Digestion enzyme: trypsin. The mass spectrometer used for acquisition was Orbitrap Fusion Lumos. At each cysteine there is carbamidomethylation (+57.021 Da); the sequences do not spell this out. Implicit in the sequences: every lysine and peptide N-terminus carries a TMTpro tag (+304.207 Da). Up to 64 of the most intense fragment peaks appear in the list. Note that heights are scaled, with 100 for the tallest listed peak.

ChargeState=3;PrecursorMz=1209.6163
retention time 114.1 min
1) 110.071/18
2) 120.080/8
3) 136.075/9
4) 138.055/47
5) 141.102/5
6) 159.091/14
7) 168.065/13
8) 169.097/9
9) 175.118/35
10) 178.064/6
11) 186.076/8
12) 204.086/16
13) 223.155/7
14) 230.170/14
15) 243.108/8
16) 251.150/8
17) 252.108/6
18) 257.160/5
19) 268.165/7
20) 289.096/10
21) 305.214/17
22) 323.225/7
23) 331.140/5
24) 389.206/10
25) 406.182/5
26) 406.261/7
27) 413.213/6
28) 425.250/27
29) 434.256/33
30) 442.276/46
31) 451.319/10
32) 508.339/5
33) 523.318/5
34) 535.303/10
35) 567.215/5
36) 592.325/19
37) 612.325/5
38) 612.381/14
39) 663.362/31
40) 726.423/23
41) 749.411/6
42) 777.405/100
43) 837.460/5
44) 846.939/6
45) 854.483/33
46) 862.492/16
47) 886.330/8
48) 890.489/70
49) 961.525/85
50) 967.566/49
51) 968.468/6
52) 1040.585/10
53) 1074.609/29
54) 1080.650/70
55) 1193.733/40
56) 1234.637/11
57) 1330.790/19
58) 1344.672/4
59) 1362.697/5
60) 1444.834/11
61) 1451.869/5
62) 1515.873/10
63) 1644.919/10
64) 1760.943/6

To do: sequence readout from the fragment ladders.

Since the precursor at m/z 1209.6163 has charge 3+, its neutral mass is 3625.827 Da.

Reading from the C-terminal end, the y series starts at water plus a proton (19.018):
y1 175.118: +156.100 = R
y ion 442.276: +267.158 = a stretch of undetermined residues
y ion 612.381: +170.105 = a gap that fits A + V, or G + L/I (order open)
y ion 726.423: +114.042 = N
y ion 854.483: +128.060 = Q
y ion 967.566: +113.083 = L/I
y ion 1080.650: +113.084 = L/I
y ion 1193.733: +113.083 = L/I
y ion 1330.790: +137.057 = H
y ion 1444.834: +114.044 = N
y ion 1515.873: +71.039 = A
y ion 1644.919: +129.046 = E
Last y -> MH+ (whole peptide): 1981.92 = a stretch of undetermined residues

The b-ion series, read from the N-terminus, with a start of 1.007 (one proton):
b1 434.256: +433.249 = E with the terminal +304.21
b2 535.303: +101.047 = T
b3 592.325: +57.022 = G
b4 663.362: +71.037 = A
b5 777.405: +114.043 = N
b6 890.489: +113.084 = L/I
b7 961.525: +71.036 = A
b8 1074.609: +113.084 = L/I
b9 1234.637: +160.028 = C(+57.02)
b10 1362.697: +128.060 = Q

From b 1362.697, y 1644.919 and the neutral mass: 620.23 = a stretch of undetermined residues

That gives ETGANLALCQ[620.23 Da]EANHLLLQN[170.105 Da][267.158 Da]R; these steps do not settle the rest. Leu and Ile weigh the same, so both are written L.

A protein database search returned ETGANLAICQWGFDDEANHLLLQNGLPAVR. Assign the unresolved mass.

The gap of 620.23 is WGFDD, calculated 620.223.
The gap of 170.105 is GL, calculated 170.106.
The gap of 267.158 is PAV, calculated 267.158.
Total: 3625.827 Da calculated, 3625.827 Da from the precursor.

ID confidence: 99%
Ions assigned: 175.118 y1; 442.276 y4; 612.381 y6; 726.423 y7; 854.483 y8; 967.566 y9; 1080.650 y10; 1193.733 y11; 1330.790 y12; 1444.834 y13; 1515.873 y14; 1644.919 y15; 434.256 b1; 535.303 b2; 592.325 b3; 663.362 b4; 777.405 b5; 890.489 b6; 961.525 b7; 1074.609 b8; 1234.637 b9; 1362.697 b10; 257.160 y2-NH3; 425.250 y4-NH3; 837.460 y8-NH3; 406.261 a1; 749.411 a5; 862.492 a6; 141.102 internal PA-CO; 169.097 internal PA; 223.155 internal HL-CO; 243.108 internal QN; 251.150 internal HL; 252.108 internal NH; 268.165 internal GLP; 289.096 internal CQ; 413.213 internal LQNG; 110.071 imm H; 120.080 imm F; 159.091 imm W; 305.214 whole tag